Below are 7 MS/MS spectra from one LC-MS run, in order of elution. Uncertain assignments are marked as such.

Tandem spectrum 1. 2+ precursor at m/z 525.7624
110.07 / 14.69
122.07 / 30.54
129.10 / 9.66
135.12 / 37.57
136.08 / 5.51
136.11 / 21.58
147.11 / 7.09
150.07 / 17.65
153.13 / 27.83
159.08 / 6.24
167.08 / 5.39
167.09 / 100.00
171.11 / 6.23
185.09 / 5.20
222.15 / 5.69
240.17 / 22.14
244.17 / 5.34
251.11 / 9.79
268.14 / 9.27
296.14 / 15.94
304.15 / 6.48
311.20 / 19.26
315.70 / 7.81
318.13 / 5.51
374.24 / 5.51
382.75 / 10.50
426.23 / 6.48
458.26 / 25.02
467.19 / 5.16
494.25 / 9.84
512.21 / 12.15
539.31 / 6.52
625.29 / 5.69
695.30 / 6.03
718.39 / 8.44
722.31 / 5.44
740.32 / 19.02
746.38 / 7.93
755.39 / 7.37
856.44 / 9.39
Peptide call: K[+6.0201]METEDTGK[+6.0201]
Match probability: 50%
Peak assignments: 153.13 (y1), 311.20 (y3), 426.23 (y4), 625.29 (b5), 740.32 (b6), 135.12 (y1-H2O), 136.11 (y1-NH3), 304.15 (b5-H2O++), 722.31 (b6-H2O)

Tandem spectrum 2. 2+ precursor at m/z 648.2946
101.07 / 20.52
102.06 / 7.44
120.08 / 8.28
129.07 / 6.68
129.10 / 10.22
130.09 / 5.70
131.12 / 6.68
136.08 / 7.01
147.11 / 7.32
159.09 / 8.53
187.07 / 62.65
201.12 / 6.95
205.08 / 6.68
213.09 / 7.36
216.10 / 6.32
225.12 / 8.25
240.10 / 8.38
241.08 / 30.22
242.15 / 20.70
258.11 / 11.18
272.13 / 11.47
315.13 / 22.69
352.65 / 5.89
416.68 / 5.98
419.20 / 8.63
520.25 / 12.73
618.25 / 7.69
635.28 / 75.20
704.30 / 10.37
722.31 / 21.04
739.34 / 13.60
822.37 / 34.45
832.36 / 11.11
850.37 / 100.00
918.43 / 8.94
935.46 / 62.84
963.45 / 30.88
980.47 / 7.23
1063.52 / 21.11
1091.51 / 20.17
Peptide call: RDFTDSQLQEG
Match probability: 99%
Peak assignments: 205.08 (y2), 272.13 (b2), 419.20 (b3), 520.25 (b4), 635.28 (b5), 722.31 (b6), 850.37 (b7), 963.45 (b8), 1091.51 (b9), 187.07 (y2-H2O), 315.13 (y3-H2O), 618.25 (b5-NH3), 704.30 (b6-H2O), 352.65 (b6-H2O++), 832.36 (b7-H2O), 416.68 (b7-H2O++), 822.37 (a7), 935.46 (a8), 1063.52 (a9), 216.10 (internal SQ), 240.10 (internal QE-H2O), 242.15 (internal QL), 258.11 (internal QE), 101.07 (immonium Q), 102.06 (immonium E), 120.08 (immonium F)

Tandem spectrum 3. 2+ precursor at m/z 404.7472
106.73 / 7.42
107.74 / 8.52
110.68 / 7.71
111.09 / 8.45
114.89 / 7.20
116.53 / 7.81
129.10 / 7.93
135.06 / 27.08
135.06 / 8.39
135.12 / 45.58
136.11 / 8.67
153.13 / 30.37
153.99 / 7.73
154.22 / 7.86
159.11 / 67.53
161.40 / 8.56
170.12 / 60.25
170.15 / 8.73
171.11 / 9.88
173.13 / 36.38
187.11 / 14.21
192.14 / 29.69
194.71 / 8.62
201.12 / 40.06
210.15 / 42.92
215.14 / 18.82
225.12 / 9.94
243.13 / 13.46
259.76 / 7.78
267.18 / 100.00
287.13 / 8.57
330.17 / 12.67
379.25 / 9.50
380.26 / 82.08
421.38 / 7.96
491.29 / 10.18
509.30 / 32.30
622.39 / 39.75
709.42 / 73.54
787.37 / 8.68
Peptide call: VSLELGGK[+6.0201]
Match probability: 99%
Peak assignments: 153.13 (y1), 210.15 (y2), 267.18 (y3), 380.26 (y4), 509.30 (y5), 622.39 (y6), 709.42 (y7), 187.11 (b2), 135.12 (y1-H2O), 136.11 (y1-NH3), 192.14 (y2-H2O), 491.29 (y5-H2O), 159.11 (a2), 171.11 (internal LG), 173.13 (internal SL-CO), 201.12 (internal SL), 215.14 (internal LE-CO), 225.12 (internal LE-H2O), 243.13 (internal LE), 330.17 (internal SLE)

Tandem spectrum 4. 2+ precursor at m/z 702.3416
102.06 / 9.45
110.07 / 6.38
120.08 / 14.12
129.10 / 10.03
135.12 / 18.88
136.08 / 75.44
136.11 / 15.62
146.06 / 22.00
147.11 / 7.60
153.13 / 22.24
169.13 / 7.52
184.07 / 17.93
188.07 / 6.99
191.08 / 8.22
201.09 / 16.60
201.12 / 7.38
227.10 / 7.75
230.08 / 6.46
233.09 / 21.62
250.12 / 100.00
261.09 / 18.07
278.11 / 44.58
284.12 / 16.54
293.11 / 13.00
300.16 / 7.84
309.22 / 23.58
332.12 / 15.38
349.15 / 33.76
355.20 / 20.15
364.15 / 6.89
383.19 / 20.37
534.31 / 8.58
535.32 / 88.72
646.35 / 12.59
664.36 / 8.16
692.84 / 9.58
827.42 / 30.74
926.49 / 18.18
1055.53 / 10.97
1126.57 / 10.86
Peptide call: NYAEVYEPEGVK[+6.0201]
Match probability: 99%
Peak assignments: 153.13 (y1), 309.22 (y3), 535.32 (y5), 664.36 (y6), 827.42 (y7), 926.49 (y8), 1055.53 (y9), 1126.57 (y10), 278.11 (b2), 349.15 (b3), 135.12 (y1-H2O), 136.11 (y1-NH3), 646.35 (y6-H2O), 261.09 (b2-NH3), 332.12 (b3-NH3), 250.12 (a2), 201.09 (internal AE), 227.10 (internal EP), 284.12 (internal PEG), 293.11 (internal YE), 300.16 (internal AEV), 364.15 (internal YAE), 383.19 (internal PEGV), 102.06 (immonium E), 136.08 (immonium Y)

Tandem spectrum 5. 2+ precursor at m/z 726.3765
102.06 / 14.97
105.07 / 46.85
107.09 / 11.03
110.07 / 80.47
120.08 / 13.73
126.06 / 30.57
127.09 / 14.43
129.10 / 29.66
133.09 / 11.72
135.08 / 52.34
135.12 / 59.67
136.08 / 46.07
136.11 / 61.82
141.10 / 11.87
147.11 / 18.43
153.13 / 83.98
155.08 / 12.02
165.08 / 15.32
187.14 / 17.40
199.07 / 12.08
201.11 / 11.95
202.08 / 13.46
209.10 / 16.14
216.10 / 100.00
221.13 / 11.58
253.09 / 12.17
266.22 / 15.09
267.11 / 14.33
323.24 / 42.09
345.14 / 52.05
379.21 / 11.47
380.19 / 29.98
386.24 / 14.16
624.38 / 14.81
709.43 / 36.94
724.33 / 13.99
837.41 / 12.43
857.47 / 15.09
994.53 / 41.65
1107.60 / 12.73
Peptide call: SQELHELYEGLK[+6.0201]
Match probability: 99%
Peak assignments: 153.13 (y1), 266.22 (y2), 323.24 (y3), 857.47 (y7), 994.53 (y8), 216.10 (b2), 345.14 (b3), 724.33 (b6), 837.41 (b7), 135.12 (y1-H2O), 136.11 (y1-NH3), 199.07 (b2-NH3), 267.11 (internal HE), 380.19 (internal ELH), 102.06 (immonium E), 110.07 (immonium H), 136.08 (immonium Y)

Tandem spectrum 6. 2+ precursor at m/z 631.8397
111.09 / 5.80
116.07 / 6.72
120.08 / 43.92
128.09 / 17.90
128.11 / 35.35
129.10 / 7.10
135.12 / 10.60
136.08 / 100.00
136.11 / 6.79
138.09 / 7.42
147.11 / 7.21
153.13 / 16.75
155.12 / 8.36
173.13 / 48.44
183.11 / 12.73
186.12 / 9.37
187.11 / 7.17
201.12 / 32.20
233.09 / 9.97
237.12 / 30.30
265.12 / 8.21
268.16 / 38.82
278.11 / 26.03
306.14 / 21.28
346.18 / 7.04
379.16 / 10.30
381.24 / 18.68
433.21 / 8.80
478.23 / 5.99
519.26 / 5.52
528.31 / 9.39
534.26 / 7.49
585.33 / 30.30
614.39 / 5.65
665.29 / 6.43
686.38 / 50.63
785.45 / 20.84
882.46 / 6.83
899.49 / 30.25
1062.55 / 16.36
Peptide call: VTYNVTGFIDK[+6.0201]
Match probability: 99%
Peak assignments: 153.13 (y1), 268.16 (y2), 381.24 (y3), 528.31 (y4), 585.33 (y5), 686.38 (y6), 785.45 (y7), 899.49 (y8), 1062.55 (y9), 201.12 (b2), 478.23 (b4), 135.12 (y1-H2O), 136.11 (y1-NH3), 882.46 (y8-NH3), 183.11 (b2-H2O), 346.18 (b3-H2O), 173.13 (a2), 237.12 (internal TY-CO), 265.12 (internal TY), 278.11 (internal YN), 306.14 (internal TGF), 379.16 (internal TYN), 433.21 (internal GFID), 120.08 (immonium F), 136.08 (immonium Y)

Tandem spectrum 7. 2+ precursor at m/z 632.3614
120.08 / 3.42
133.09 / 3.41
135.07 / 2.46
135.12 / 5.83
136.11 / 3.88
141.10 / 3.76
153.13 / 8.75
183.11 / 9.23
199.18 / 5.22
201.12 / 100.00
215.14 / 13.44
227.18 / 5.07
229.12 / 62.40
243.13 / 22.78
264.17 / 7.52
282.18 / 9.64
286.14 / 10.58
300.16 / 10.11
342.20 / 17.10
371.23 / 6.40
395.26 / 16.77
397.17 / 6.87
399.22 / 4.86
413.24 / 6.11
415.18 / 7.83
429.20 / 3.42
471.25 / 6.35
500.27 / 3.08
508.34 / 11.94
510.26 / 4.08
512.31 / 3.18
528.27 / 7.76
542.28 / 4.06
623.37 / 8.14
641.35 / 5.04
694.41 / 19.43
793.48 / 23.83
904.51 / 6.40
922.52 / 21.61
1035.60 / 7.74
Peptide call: DLLEVADILEK[+6.0201]
Match probability: 99%
Peak assignments: 153.13 (y1), 282.18 (y2), 395.26 (y3), 508.34 (y4), 623.37 (y5), 694.41 (y6), 793.48 (y7), 922.52 (y8), 1035.60 (y9), 229.12 (b2), 342.20 (b3), 471.25 (b4), 641.35 (b6), 135.12 (y1-H2O), 136.11 (y1-NH3), 264.17 (y2-H2O), 904.51 (y8-H2O), 201.12 (a2), 199.18 (internal LL-CO), 215.14 (internal LE-CO), 227.18 (internal LL), 243.13 (internal LE), 286.14 (internal VAD), 300.16 (internal EVA), 399.22 (internal VADI), 413.24 (internal LEVA), 415.18 (internal EVAD)

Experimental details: The sample was prepared from Mus musculus. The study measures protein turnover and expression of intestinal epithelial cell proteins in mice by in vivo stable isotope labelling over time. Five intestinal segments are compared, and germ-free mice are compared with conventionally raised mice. Sample details: treatment: germ-free. Cleaved with trypsin. The spectra were recorded with HCD fragmentation.